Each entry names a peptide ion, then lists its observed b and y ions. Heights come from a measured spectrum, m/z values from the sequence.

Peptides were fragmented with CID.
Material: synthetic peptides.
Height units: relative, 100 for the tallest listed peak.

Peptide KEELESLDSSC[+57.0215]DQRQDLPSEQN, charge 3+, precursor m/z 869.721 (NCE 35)
> 574.25 25 [y5],
> 687.33 2 [y6],
> 788.84 1 [y13++],
> 829.43 1 [b7],
> 832.35 2 [y14++],
> 839.37 2 [b14++],
> 903.40 2 [b15++],
> 960.92 7 [b16++],
> 1017.46 100 [b17++],
> 1065.98 3 [b18++],
> 1109.50 3 [b19++],
> 1110.99 1 [y19++],
> 1174.02 10 [b20++],
> 1175.51 4 [y20++],
> 1238.05 6 [b21++]

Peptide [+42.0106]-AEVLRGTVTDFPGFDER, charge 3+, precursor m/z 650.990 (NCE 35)
> 243.10 4 [b2],
> 304.16 8 [y2],
> 342.17 11 [b3],
> 360.67 59 [y6++],
> 385.21 1 [b7++],
> 419.19 4 [y3],
> 434.75 18 [b8++],
> 455.25 4 [b4],
> 485.27 15 [b9++],
> 491.72 2 [y8++],
> 542.79 27 [b10++],
> 566.26 7 [y4],
> 591.77 9 [y10++],
> 611.35 16 [b5],
> 616.32 51 [b11++],
> 623.28 24 [y5],
> 642.30 47 [y11++],
> 664.85 3 [b12++],
> 668.37 2 [b6],
> 670.81 4 [y12++],
> 693.36 4 [b13++],
> 720.33 100 [y6],
> 748.86 6 [y13++],
> 766.89 7 [b14++],
> 769.42 12 [b7],
> 805.40 7 [y14++],
> 824.40 2 [b15++],
> 854.94 10 [y15++],
> 867.40 13 [y7],
> 868.49 26 [b8],
> 888.93 5 [b16++],
> 919.46 1 [y16++],
> 969.54 4 [b9],
> 982.43 6 [y8],
> 1083.47 8 [y9],
> 1084.56 37 [b10],
> 1182.54 1 [y10],
> 1231.63 21 [b11]

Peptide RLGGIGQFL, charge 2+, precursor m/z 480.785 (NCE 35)
> 270.19 4 [b2],
> 279.17 52 [y2],
> 327.21 3 [b3],
> 341.70 5 [b7++],
> 384.24 2 [b4],
> 407.23 6 [y3],
> 415.24 100 [b8++],
> 464.25 14 [y4],
> 497.32 22 [b5],
> 554.34 5 [b6],
> 577.33 1 [y5],
> 634.36 2 [y6],
> 682.40 68 [b7],
> 691.38 4 [y7],
> 829.47 27 [b8]

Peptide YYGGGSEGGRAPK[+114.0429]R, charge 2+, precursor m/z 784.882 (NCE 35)
> 327.13 5 [b2],
> 384.16 3 [b3],
> 428.25 100 [y7++],
> 498.20 6 [b5],
> 514.31 47 [y3],
> 528.23 10 [b11++],
> 536.29 4 [y9++],
> 564.80 9 [y10++],
> 585.35 76 [y4],
> 593.31 11 [y11++],
> 621.82 47 [y12++],
> 697.83 10 [b13++],
> 703.35 16 [y13++],
> 714.27 3 [b7],
> 741.45 4 [y5],
> 771.29 4 [b8],
> 798.47 3 [y6],
> 855.49 25 [y7],
> 984.53 37 [y8],
> 1055.45 28 [b11],
> 1071.57 3 [y9],
> 1152.51 7 [b12],
> 1185.61 3 [y11],
> 1242.63 1 [y12],
> 1394.64 32 [b13]

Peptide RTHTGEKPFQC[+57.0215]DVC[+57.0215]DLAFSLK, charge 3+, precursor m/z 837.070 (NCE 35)
> 248.63 2 [b4++],
> 260.20 6 [y2],
> 283.17 4 [y5++],
> 341.67 4 [b6++],
> 347.23 12 [y3],
> 395.21 12 [b3],
> 397.23 4 [y7++],
> 405.71 8 [b7++],
> 454.24 15 [b8++],
> 477.24 10 [y8++],
> 494.30 23 [y4],
> 496.26 6 [b4],
> 526.78 10 [y9++],
> 553.28 10 [b5],
> 565.33 17 [y5],
> 584.29 8 [y10++],
> 591.80 29 [b10++],
> 664.30 13 [y11++],
> 671.82 27 [b11++],
> 678.42 50 [y6],
> 682.33 31 [b6],
> 728.33 13 [y12++],
> 729.33 58 [b12++],
> 778.87 38 [b13++],
> 793.45 52 [y7],
> 801.87 46 [y13++],
> 810.42 100 [b7],
> 850.39 19 [y14++],
> 858.88 8 [b14++],
> 907.47 31 [b8],
> 914.44 31 [y15++],
> 916.40 88 [b15++],
> 953.48 40 [y8],
> 972.94 21 [b16++],
> 978.96 8 [y16++],
> 1007.47 15 [y17++],
> 1008.46 98 [b17++],
> 1052.54 42 [y9],
> 1054.54 17 [b9],
> 1058.00 10 [y18++],
> 1081.99 48 [b18++],
> 1125.51 46 [b19++],
> 1126.53 13 [y19++],
> 1167.57 35 [y10],
> 1177.05 19 [y20++],
> 1182.05 25 [b20++],
> 1182.60 19 [b10],
> 1327.60 27 [y11],
> 1342.63 4 [b11],
> 1455.66 6 [y12],
> 1602.73 4 [y13],
> 1699.78 4 [y14]

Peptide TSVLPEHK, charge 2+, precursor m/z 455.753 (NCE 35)
> 147.11 3 [y1],
> 189.09 13 [b2],
> 255.64 2 [y4++],
> 284.17 8 [y2],
> 288.16 27 [b3],
> 312.18 2 [y5++],
> 361.71 27 [y6++],
> 401.24 19 [b4],
> 405.23 17 [y7++],
> 413.21 2 [y3],
> 510.27 100 [y4],
> 623.35 57 [y5],
> 627.33 3 [b6],
> 722.42 48 [y6],
> 764.39 7 [b7],
> 809.45 3 [y7]

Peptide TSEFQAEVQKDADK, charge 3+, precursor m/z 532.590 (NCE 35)
> 189.09 6 [b2],
> 318.13 2 [b3],
> 333.18 2 [y3],
> 402.22 13 [y7++],
> 448.20 1 [y4],
> 465.20 1 [b4],
> 466.74 2 [y8++],
> 502.26 7 [y9++],
> 566.29 8 [y10++],
> 576.30 1 [y5],
> 593.26 1 [b5],
> 632.30 2 [b11++],
> 639.82 41 [y11++],
> 704.36 100 [y6],
> 725.33 3 [b13++],
> 747.86 22 [y13++]

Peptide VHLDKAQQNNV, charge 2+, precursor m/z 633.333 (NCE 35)
> 232.13 2 [y2],
> 237.13 59 [b2],
> 297.17 1 [b5++],
> 346.17 9 [y3],
> 350.22 32 [b3],
> 396.72 2 [b7++],
> 458.73 5 [y8++],
> 460.75 4 [b8++],
> 465.25 18 [b4],
> 474.23 12 [y4],
> 515.27 8 [y9++],
> 517.77 12 [b9++],
> 574.79 56 [b10++],
> 583.80 95 [y10++],
> 593.34 33 [b5],
> 602.29 28 [y5],
> 664.38 17 [b6],
> 673.33 7 [y6],
> 792.44 38 [b7],
> 801.42 12 [y7],
> 916.45 39 [y8],
> 920.49 30 [b8],
> 1029.53 100 [y9],
> 1034.54 12 [b9]

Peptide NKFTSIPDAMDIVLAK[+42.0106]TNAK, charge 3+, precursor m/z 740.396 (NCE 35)
> 218.15 1 [y2],
> 243.15 7 [b2],
> 246.13 1 [b4++],
> 289.65 1 [b5++],
> 302.18 1 [y5++],
> 332.19 27 [y3],
> 337.70 1 [y6++],
> 346.19 4 [b6++],
> 390.21 3 [b3],
> 394.72 6 [b7++],
> 433.24 47 [y4],
> 452.23 4 [b8++],
> 487.75 4 [b9++],
> 491.26 3 [b4],
> 500.31 4 [y9++],
> 553.27 4 [b10++],
> 557.83 5 [y10++],
> 578.29 6 [b5],
> 603.35 89 [y5],
> 610.78 24 [b11++],
> 623.35 14 [y11++],
> 658.87 31 [y12++],
> 667.33 38 [b12++],
> 674.38 100 [y6],
> 691.38 51 [b6],
> 716.38 55 [y13++],
> 764.91 38 [y14++],
> 773.40 19 [b14++],
> 787.47 71 [y7],
> 788.43 28 [b7],
> 808.92 44 [b15++],
> 821.45 9 [y15++],
> 864.96 7 [y16++],
> 886.54 44 [y8],
> 893.97 25 [b16++],
> 903.46 17 [b8],
> 915.49 19 [y17++],
> 944.50 32 [b17++],
> 974.49 15 [b9],
> 989.02 24 [y18++],
> 999.62 6 [y9],
> 1001.52 31 [b18++],
> 1037.04 34 [b19++],
> 1053.07 3 [y19++],
> 1105.53 9 [b10],
> 1114.65 4 [y10],
> 1220.56 15 [b11],
> 1333.65 13 [b12],
> 1432.71 2 [b13],
> 1545.80 1 [b14],
> 1616.84 1 [b15]

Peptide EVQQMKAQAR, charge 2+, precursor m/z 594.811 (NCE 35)
> 175.12 5 [y1],
> 229.12 2 [b2],
> 246.16 10 [y2],
> 357.18 8 [b3],
> 374.21 20 [y3],
> 408.21 10 [b7++],
> 416.73 10 [y7++],
> 445.25 95 [y4],
> 472.24 100 [b8++],
> 480.76 40 [y8++],
> 485.24 10 [b4],
> 530.29 55 [y9++],
> 573.35 67 [y5],
> 616.28 18 [b5],
> 704.39 65 [y6],
> 815.41 18 [b7],
> 832.45 52 [y7],
> 943.47 8 [b8],
> 960.50 18 [y8],
> 1014.50 12 [b9]

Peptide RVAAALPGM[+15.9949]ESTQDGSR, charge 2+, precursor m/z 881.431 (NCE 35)
> 319.17 50 [y3],
> 582.37 25 [b6],
> 750.34 25 [y7],
> 1443.69 100 [b14]

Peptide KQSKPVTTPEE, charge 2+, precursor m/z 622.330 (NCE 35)
> 257.16 3 [b2],
> 277.10 2 [y2],
> 344.19 4 [b3],
> 374.16 89 [y3],
> 435.76 1 [b8++],
> 472.29 26 [b4],
> 475.20 21 [y4],
> 484.28 4 [b9++],
> 548.80 41 [b10++],
> 558.28 14 [y10++],
> 569.34 4 [b5],
> 576.25 6 [y5],
> 668.41 21 [b6],
> 675.32 1 [y6],
> 769.46 14 [b7],
> 772.37 36 [y7],
> 870.50 100 [b8],
> 900.47 6 [y8],
> 967.56 2 [b9],
> 987.50 25 [y9],
> 1096.60 6 [b10],
> 1115.56 24 [y10]

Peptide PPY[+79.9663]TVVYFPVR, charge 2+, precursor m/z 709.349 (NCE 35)
> 274.19 2 [y2],
> 341.19 6 [y5++],
> 371.24 20 [y3],
> 438.14 8 [b3],
> 518.31 28 [y4],
> 539.19 5 [b4],
> 612.30 2 [y9++],
> 638.26 10 [b5],
> 660.82 100 [y10++],
> 681.37 48 [y5],
> 737.33 15 [b6],
> 780.44 26 [y6],
> 879.51 10 [y7],
> 900.39 13 [b7],
> 980.56 15 [y8],
> 1047.46 18 [b8],
> 1144.51 1 [b9],
> 1223.59 9 [y9],
> 1243.58 8 [b10],
> 1320.64 9 [y10]